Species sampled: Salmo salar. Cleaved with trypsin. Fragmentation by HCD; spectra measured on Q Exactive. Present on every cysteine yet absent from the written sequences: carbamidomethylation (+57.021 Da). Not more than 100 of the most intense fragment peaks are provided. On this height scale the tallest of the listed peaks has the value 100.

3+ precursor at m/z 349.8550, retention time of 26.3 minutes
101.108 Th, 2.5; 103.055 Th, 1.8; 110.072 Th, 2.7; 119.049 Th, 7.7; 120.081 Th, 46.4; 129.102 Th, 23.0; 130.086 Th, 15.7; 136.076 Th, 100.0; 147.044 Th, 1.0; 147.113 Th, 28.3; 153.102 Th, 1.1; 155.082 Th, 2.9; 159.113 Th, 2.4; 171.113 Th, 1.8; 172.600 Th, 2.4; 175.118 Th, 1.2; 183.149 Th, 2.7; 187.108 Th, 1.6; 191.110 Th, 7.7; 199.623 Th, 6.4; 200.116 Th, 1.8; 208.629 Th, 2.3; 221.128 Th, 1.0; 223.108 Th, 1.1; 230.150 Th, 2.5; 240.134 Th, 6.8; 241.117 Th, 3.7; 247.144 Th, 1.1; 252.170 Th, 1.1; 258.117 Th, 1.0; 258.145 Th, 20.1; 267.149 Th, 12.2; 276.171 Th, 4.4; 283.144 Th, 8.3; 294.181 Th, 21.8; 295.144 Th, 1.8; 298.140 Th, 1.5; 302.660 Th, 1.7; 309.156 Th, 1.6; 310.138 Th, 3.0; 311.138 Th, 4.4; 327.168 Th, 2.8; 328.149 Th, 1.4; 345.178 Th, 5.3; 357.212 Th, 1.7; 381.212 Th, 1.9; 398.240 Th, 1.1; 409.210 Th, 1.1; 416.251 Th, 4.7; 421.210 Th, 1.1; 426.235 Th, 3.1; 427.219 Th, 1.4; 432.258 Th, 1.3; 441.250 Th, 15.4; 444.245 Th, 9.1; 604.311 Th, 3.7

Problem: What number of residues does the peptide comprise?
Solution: The peptide is 8 residues long.

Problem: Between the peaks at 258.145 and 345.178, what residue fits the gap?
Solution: A gap of 87.033 fits serine (S), residue mass 87.032.

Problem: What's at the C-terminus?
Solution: Lysine, symbol K.

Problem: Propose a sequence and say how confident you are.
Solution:
* KESVYFFK (confidence 0.99)

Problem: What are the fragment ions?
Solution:
- y1, 147.113
- y2, 294.181
- y3, 441.250
- y3^2, 221.128
- y4, 604.311
- y4^2, 302.660
- b2, 258.145
- b3, 345.178
- b4, 444.245
- y1-18, 129.102
- y1-17, 130.086
- y2-18, 276.171
- b2-18, 240.134
- b2-17, 241.117
- b3-18, 327.168
- b3-17, 328.149
- b4-18, 426.235
- b4-17, 427.219
- a1, 101.108
- a2, 230.150
- a4, 416.251
- internal SV-28, 159.113
- internal SV, 187.108
- internal FF-28, 267.149
- internal YF-28, 283.144
- internal FF, 295.144
- internal YF, 311.138
- imm(F), 120.081
- imm(Y), 136.076

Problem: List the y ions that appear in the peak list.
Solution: y1, y2, y3 and y4.

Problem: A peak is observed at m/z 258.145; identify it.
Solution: m/z 258.145 = b2; the first 2 residues (KE), charge 1+.

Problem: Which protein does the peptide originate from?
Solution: Proteoglycan 4 isoform X1 (LOC106584136, A0A1S3PA95), residues 624 to 631.

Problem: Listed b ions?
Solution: b2, b3 and b4.